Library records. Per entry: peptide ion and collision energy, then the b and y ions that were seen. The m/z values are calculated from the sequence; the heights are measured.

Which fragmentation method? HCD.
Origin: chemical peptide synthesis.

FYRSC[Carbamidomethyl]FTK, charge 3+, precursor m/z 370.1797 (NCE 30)
moz:147.113 int:0.390 label:y1+, moz:248.160 int:0.193 label:y2+, moz:395.229 int:0.064 label:y3+, moz:399.700 int:0.193 label:y6++, moz:481.232 int:1.000 label:y7++, moz:555.260 int:0.021 label:y4+
moz:642.292 int:0.051 label:y5+, moz:714.303 int:0.253 label:b5+

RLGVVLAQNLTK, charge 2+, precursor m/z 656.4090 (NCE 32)
moz:147.113 int:0.568 label:y1+, moz:248.160 int:1.000 label:y2+, moz:270.192 int:0.031 label:b2+, moz:319.721 int:0.086 label:b6++, moz:327.214 int:0.016 label:b3+, moz:355.240 int:0.331 label:b7++
moz:361.245 int:0.230 label:y3+, moz:419.269 int:0.103 label:b8++, moz:426.282 int:0.135 label:b4+, moz:475.287 int:0.172 label:y4+, moz:476.290 int:0.352 label:b9++, moz:525.351 int:0.383 label:b5+
moz:532.832 int:0.212 label:b10++, moz:583.356 int:0.203 label:b11++, moz:603.346 int:0.072 label:y5+, moz:638.435 int:0.705 label:b6+, moz:674.383 int:0.120 label:y6+, moz:709.472 int:0.568 label:b7+
moz:787.467 int:0.061 label:y7+, moz:837.531 int:0.656 label:b8+, moz:886.536 int:0.036 label:y8+, moz:951.573 int:0.893 label:b9+, moz:985.604 int:0.009 label:y9+, moz:1042.625 int:0.027 label:y10+
moz:1064.657 int:0.381 label:b10+, moz:1155.710 int:0.034 label:y11+, moz:1165.705 int:0.226 label:b11+

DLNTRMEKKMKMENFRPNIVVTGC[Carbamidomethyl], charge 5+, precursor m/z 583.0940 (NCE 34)
moz:179.048 int:1.000 label:y1+, moz:229.118 int:0.047 label:b2+, moz:236.070 int:0.286 label:y2+, moz:337.118 int:0.031 label:y3+, moz:343.161 int:0.003 label:b3+, moz:366.179 int:0.007 label:b6++
moz:508.271 int:0.006 label:y9++, moz:558.795 int:0.035 label:b9++, moz:600.310 int:0.013 label:b5+, moz:624.315 int:0.033 label:b10++, moz:638.827 int:0.005 label:y11++, moz:648.339 int:0.006 label:y6+
moz:685.010 int:0.015 label:b16+++, moz:688.363 int:0.051 label:b11++, moz:717.360 int:0.022 label:b17+++, moz:753.883 int:0.021 label:b12++, moz:755.375 int:0.269 label:b18+++, moz:771.384 int:0.012 label:y19+++
moz:793.069 int:0.304 label:b19+++, moz:818.404 int:0.014 label:b13++, moz:826.092 int:0.214 label:b20+++, moz:859.115 int:0.042 label:b21+++, moz:875.426 int:0.008 label:b14++, moz:988.488 int:0.013 label:b8+
moz:1132.558 int:0.022 label:b18++, moz:1189.100 int:0.013 label:b19++, moz:1238.635 int:0.007 label:b20++

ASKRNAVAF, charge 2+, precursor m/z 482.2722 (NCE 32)
moz:159.076 int:0.099 label:b2+, moz:166.086 int:1.000 label:y1+, moz:237.123 int:0.625 label:y2+, moz:279.161 int:0.027 label:b5++, moz:314.680 int:0.154 label:b6++, moz:364.214 int:0.388 label:b7++
moz:399.733 int:0.174 label:b8++, moz:443.272 int:0.053 label:b4+, moz:446.754 int:0.061 label:y8++, moz:557.315 int:0.115 label:b5+, moz:628.353 int:0.416 label:b6+, moz:677.373 int:0.083 label:y6+
moz:727.421 int:0.938 label:b7+, moz:798.458 int:0.396 label:b8+, moz:805.468 int:0.069 label:y7+, moz:892.500 int:0.031 label:y8+

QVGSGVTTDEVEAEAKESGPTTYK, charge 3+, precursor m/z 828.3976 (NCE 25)
moz:147.113 int:0.028 label:y1+, moz:228.134 int:0.239 label:b2+, moz:285.156 int:0.038 label:b3+, moz:310.176 int:0.047 label:y2+, moz:411.224 int:0.015 label:y3+, moz:429.209 int:0.018 label:b5+
moz:528.278 int:0.031 label:b6+, moz:541.280 int:0.045 label:y10++, moz:609.324 int:0.022 label:y5+, moz:641.320 int:0.041 label:y12++, moz:666.346 int:0.055 label:y6+, moz:705.841 int:0.096 label:y13++
moz:755.375 int:0.076 label:y14++, moz:801.386 int:0.038 label:b16++, moz:819.896 int:0.332 label:y15++, moz:877.410 int:0.112 label:y16++, moz:882.420 int:0.078 label:y8+, moz:927.934 int:0.301 label:y17++
moz:974.443 int:0.018 label:b10+, moz:978.458 int:1.000 label:y18++, moz:1010.515 int:0.053 label:y9+, moz:1027.992 int:0.115 label:y19++, moz:1036.985 int:0.019 label:b21++, moz:1056.503 int:0.315 label:y20++
moz:1081.552 int:0.066 label:y10+, moz:1100.019 int:0.100 label:y21++, moz:1128.529 int:0.758 label:y22++, moz:1178.064 int:0.061 label:y23++, moz:1210.595 int:0.049 label:y11+, moz:1281.632 int:0.033 label:y12+
moz:1410.675 int:0.063 label:y13+

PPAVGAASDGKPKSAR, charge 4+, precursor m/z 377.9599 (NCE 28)
moz:175.119 int:0.023 label:y1+, moz:195.113 int:0.020 label:b2+, moz:246.156 int:0.012 label:y2+, moz:266.150 int:0.067 label:b3+, moz:279.672 int:0.065 label:y5++, moz:286.831 int:0.014 label:y8+++
moz:315.842 int:0.108 label:y9+++, moz:333.188 int:0.038 label:y3+, moz:339.521 int:0.057 label:y10+++, moz:343.719 int:0.034 label:y6++, moz:363.200 int:0.010 label:y11+++, moz:365.218 int:0.098 label:b4+
moz:372.230 int:0.335 label:y7++, moz:422.240 int:0.363 label:b5+, moz:429.743 int:0.355 label:y8++, moz:461.283 int:0.022 label:y4+, moz:471.260 int:0.017 label:y15+++, moz:473.259 int:1.000 label:y9++
moz:493.277 int:0.573 label:b6+, moz:508.778 int:0.310 label:y10++, moz:544.296 int:0.026 label:y11++, moz:558.336 int:0.546 label:y5+, moz:564.314 int:0.145 label:b7+, moz:572.807 int:0.055 label:y12++
moz:622.341 int:0.018 label:y13++, moz:657.860 int:0.010 label:y14++, moz:743.452 int:0.024 label:y7+

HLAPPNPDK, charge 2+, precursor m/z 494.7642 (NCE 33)
moz:147.113 int:0.190 label:y1+, moz:210.124 int:0.010 label:b4++, moz:251.150 int:0.818 label:b2+, moz:258.650 int:0.023 label:b5++, moz:262.140 int:0.100 label:y2+, moz:315.672 int:0.012 label:b6++
moz:322.187 int:0.249 label:b3+, moz:334.174 int:0.029 label:y6++, moz:359.193 int:0.495 label:y3+, moz:419.240 int:0.081 label:b4+, moz:473.235 int:0.052 label:y4+, moz:516.293 int:0.020 label:b5+
moz:570.288 int:0.172 label:y5+, moz:630.336 int:0.222 label:b6+, moz:667.341 int:1.000 label:y6+, moz:738.378 int:0.699 label:y7+, moz:842.416 int:0.037 label:b8+, moz:851.462 int:0.189 label:y8+

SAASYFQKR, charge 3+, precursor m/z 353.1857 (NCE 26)
moz:159.076 int:0.334 label:b2+, moz:175.119 int:0.077 label:y1+, moz:230.114 int:0.029 label:b3+, moz:289.674 int:0.084 label:y4++, moz:303.214 int:0.057 label:y2+, moz:371.206 int:0.354 label:y5++
moz:414.722 int:0.586 label:y6++, moz:431.272 int:0.202 label:y3+, moz:450.240 int:1.000 label:y7++, moz:485.759 int:0.242 label:y8++, moz:578.341 int:0.480 label:y4+, moz:741.404 int:0.263 label:y5+
moz:828.436 int:0.167 label:y6+, moz:899.473 int:0.009 label:y7+

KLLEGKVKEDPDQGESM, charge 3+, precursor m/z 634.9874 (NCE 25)
moz:150.058 int:0.326 label:y1+, moz:237.090 int:0.623 label:y2+, moz:242.186 int:0.026 label:b2+, moz:484.313 int:0.035 label:b4+, moz:551.213 int:0.035 label:y5+, moz:570.835 int:0.168 label:b10++
moz:669.429 int:0.021 label:b6+, moz:676.875 int:0.194 label:b12++, moz:740.904 int:0.181 label:b13++, moz:763.293 int:0.078 label:y7+, moz:768.498 int:0.029 label:b7+, moz:769.415 int:0.121 label:b14++
moz:831.388 int:0.084 label:y15++, moz:833.936 int:1.000 label:b15++, moz:877.452 int:0.416 label:b16++, moz:887.930 int:0.082 label:y16++

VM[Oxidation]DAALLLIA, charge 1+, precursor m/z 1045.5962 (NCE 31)
moz:247.111 int:0.096 label:b2+, moz:362.138 int:0.264 label:b3+, moz:433.175 int:0.235 label:b4+, moz:504.212 int:0.393 label:b5+, moz:617.296 int:0.869 label:b6+, moz:730.380 int:1.000 label:b7+
moz:843.464 int:0.319 label:b8+